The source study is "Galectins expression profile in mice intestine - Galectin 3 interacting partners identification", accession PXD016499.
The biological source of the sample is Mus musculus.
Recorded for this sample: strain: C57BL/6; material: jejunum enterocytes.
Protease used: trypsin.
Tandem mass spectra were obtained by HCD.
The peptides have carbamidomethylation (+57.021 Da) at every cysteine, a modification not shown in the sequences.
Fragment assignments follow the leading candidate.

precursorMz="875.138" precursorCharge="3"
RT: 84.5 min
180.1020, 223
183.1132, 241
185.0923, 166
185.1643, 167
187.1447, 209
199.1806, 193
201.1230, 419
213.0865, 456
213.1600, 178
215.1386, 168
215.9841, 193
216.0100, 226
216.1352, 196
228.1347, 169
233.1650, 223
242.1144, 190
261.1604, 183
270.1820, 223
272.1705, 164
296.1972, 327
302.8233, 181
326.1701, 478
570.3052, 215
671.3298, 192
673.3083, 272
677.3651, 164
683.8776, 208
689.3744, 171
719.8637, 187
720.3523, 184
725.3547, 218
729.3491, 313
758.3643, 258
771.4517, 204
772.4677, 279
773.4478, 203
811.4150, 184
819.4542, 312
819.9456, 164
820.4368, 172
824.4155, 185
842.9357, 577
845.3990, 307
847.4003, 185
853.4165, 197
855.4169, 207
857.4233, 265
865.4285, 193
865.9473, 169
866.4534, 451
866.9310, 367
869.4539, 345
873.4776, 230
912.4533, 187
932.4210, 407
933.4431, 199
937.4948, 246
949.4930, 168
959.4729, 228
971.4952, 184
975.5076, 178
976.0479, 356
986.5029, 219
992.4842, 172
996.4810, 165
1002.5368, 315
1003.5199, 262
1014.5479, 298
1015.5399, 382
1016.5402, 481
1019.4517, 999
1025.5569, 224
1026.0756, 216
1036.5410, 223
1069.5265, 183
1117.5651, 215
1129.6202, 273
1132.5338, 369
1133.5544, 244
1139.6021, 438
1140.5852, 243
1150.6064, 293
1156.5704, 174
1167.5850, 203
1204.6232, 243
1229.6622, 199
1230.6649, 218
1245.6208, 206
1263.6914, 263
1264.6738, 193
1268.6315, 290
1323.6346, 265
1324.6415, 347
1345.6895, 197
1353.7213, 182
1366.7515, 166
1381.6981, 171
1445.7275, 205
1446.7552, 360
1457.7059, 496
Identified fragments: b2 216.1352; y11 2+ 570.3052; b6 673.3083; y13 2+ 677.3651; y7 689.3744; b16 2+ 811.4150; b8-H2O 855.4169; b17-H2O 2+ 866.9310; prec-NH3 3+ 869.4539; y20 2+ 976.0479; b9 986.5029; y10 1002.5368; b20 2+ 1003.5199; y21 2+ 1025.5569; y11 1139.6021; y24 2+ 1204.6232; y13 1353.7213
Rank 1: SKDDQVTVIGAGVTLHEALAAAESLK [0.90]
PTMs: none; Chemical formula: C113H191N31O40; Calculated monoisotopic mass: 2622.3865 Da; Backbone bonds with an ion: 9 of 25; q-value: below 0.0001; Source protein: Transketolase (Tkt, P40142); Order not shown by the fragments: S1-K2, D3-Q5, T7-I9, G10-V13, T14-L15, E17-L19, A21-K26